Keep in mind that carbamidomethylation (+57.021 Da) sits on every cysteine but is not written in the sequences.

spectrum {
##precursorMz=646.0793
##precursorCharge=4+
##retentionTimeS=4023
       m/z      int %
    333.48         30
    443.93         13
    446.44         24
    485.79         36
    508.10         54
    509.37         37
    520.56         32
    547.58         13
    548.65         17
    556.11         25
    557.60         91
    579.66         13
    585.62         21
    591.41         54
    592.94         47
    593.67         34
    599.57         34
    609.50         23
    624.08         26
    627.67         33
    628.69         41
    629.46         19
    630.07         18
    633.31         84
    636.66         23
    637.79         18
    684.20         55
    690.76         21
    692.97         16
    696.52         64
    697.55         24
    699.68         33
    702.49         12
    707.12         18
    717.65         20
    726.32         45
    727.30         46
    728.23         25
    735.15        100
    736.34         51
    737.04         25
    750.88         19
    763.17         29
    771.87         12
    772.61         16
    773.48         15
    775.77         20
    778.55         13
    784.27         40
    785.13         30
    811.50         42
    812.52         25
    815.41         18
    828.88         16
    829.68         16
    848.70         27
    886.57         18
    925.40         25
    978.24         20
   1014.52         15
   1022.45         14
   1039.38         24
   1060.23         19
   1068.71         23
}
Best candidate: ITTKEEIAQVASISANNDSYIGEK
ID confidence: 0.99
Could also be: none
Modified residues: none
Chemical formula: C110H181N29O42
Calculated monoisotopic mass: 2580.2919 Da
Precursor error: -1.5 ppm
Explained intensity: 46%
Bond coverage: 16 of 23
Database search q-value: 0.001
Source protein: Chaperonin GroEL (groEL, P0C923)
Position in protein: 137-160
Protein's organism: Borreliella burgdorferi
Precursor neutral mass: 2580.288 Da
Peak labels: 333.48: y3, 443.93: b8++, 446.44: y4, 508.10: b9++, 520.56: y9++, 556.11: y10++, 557.60: b10++, 592.94: b11++, 599.57: y11++, 609.50: y5, 636.66: b12++, 692.97: b13++, 696.52: y6, 697.55: y6 isotope, 699.68: y13++, 702.49: b6, 735.15: y14++, 763.17: b15-H2O++, 811.50: y7, 812.52: y7 isotope, 815.41: b7, 848.70: y16++, 886.57: b8, 925.40: y8, 978.24: b19-H2O++, 1014.52: b9, 1068.71: b20++

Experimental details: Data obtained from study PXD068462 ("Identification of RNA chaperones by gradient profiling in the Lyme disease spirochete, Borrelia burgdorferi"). The sample is from Borreliella burgdorferi. The sample: run type: fraction series; strain: B31-5A4; material: cell lysate; medium: BSK-II medium; extract: glycerol gradient 10-40% fraction; fraction: fraction 7. The proteins were cleaved with trypsin. The peptide ions were fragmented by CID; the mass spectrometer was LTQ Orbitrap Velos. Low-resolution MS/MS; allow 0.5 m/z on fragment masses.